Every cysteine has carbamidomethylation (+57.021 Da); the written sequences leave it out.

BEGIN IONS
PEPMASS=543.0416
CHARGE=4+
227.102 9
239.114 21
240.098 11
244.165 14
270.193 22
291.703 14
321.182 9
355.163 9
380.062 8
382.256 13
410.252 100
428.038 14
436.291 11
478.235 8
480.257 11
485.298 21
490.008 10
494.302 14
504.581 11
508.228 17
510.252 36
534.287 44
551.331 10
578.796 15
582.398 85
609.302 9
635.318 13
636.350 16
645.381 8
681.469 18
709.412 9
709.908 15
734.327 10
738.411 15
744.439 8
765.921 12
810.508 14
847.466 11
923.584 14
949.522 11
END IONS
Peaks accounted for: -
Best candidate: no confident match

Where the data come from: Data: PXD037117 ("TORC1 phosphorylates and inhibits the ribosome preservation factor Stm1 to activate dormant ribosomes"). The study's record names Saccharomyces cerevisiae and Homo sapiens. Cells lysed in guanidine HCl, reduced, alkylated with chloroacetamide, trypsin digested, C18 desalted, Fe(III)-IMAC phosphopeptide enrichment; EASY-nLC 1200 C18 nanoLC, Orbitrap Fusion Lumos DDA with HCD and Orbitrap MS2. Recorded for this sample: extract: phosphopeptides (Fe(III)-IMAC enrichment). Acquisition was done on Orbitrap Fusion Lumos.